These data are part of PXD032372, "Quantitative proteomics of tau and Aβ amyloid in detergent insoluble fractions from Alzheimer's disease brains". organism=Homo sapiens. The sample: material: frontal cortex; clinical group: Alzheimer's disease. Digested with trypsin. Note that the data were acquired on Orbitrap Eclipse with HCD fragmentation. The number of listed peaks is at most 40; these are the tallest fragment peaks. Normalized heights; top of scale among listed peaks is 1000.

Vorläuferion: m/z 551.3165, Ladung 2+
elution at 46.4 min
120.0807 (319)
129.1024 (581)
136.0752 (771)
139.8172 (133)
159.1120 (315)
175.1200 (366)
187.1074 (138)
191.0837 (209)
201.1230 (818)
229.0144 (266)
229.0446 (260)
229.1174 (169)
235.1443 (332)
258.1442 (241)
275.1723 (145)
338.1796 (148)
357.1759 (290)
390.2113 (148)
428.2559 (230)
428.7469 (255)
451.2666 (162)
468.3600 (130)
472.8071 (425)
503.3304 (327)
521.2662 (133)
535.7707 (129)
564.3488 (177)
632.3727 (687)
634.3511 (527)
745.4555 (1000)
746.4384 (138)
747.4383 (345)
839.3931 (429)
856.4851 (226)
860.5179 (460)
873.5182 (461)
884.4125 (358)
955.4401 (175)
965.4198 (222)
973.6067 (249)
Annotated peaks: 175.1200 y1 +R, 503.3304 y4 +SLK, 632.3727 y5 +E, 745.4555 y6 +I, 873.5182 y7 +Q, 229.1174 b2 +DL, 357.1759 b3 +Q, 856.4851 y7-NH3, 428.2559 y7-H2O++, 428.7469 y7-NH3++, 201.1230 a2
Candidate sequences:
  DLQIESLKR - 0.99
Formula: C47H84N14O16; Intensity explained: 37%; From protein: Huntingtin-interacting protein 1-related protein (HIP1R, O75146); Location: 353-361; Organism: Homo sapiens; Precursor neutral mass: 1100.618 Da; Stretches of unproven order: D1-L2, S6-K8